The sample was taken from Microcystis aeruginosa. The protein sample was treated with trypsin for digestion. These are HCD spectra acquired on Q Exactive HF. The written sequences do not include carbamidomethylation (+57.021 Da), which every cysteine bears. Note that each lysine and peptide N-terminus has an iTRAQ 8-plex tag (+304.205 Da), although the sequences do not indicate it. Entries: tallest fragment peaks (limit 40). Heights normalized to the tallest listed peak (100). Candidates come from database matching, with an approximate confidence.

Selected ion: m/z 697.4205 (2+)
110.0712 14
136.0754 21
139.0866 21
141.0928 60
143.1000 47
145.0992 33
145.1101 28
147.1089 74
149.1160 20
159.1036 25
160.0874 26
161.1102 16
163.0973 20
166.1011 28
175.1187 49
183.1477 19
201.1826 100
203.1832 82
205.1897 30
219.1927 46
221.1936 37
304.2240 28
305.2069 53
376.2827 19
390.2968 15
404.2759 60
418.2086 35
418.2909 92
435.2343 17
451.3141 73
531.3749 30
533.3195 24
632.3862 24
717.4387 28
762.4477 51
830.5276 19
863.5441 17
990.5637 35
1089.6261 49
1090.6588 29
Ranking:
1) VIDLLTPYR (0.95)
Modified residues: only the fixed ones
Calculated mass: 1392.8284 Da
Intensity explained: 21%
Bonds covered: 4 of 8
Ion assignments: 175.1187 -> y(1), 435.2343 -> y(3), 762.4477 -> y(6), 990.5637 -> y(8), 404.2759 -> b(1), 632.3862 -> b(3), 418.2086 -> y(3)-17, 376.2827 -> a(1), 136.0754 -> imm. Y